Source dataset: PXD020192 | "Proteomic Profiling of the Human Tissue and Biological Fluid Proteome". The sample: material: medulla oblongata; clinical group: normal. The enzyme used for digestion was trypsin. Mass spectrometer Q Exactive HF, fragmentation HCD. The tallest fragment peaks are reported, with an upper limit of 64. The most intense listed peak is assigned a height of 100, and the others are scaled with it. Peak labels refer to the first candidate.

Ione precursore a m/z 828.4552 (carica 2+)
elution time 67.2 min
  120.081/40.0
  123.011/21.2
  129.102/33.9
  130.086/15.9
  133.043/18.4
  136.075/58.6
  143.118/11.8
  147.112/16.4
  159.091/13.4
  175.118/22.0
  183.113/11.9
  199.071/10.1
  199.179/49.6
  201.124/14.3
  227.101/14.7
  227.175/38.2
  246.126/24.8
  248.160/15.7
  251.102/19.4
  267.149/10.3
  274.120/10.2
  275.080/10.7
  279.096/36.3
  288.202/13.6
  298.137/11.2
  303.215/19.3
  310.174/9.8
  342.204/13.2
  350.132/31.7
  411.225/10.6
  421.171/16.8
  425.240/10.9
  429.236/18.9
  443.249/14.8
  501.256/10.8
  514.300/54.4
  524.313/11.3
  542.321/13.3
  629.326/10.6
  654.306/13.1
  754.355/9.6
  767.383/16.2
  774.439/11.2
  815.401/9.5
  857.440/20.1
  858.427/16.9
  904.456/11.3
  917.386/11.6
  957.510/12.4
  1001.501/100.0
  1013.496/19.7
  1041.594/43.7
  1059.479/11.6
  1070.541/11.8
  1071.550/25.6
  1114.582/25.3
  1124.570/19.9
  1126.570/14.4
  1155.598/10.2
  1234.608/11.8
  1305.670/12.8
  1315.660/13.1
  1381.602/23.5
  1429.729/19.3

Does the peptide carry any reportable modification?
Nope.

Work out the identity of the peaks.
147.112 y1 | 248.160 y2 | 654.306 y5 | 767.383 y6 | 904.456 y7 | 1001.501 y8 | 501.256 y8^2 | 1114.582 y9 | 1429.729 y12 | 227.175 b2 | 342.204 b3 | 443.249 b4 | 542.321 b5 | 129.102 y1-H2O | 130.086 y1-NH3 | 425.240 b4-H2O | 524.313 b5-H2O | 199.179 a2 | 429.236 internal LDTV | 754.355 internal PHLYNE | 136.075 imm. Y

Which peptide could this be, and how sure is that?
1. LLDTVLPHLYNETK (confident, 99%)

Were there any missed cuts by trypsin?
No site was missed.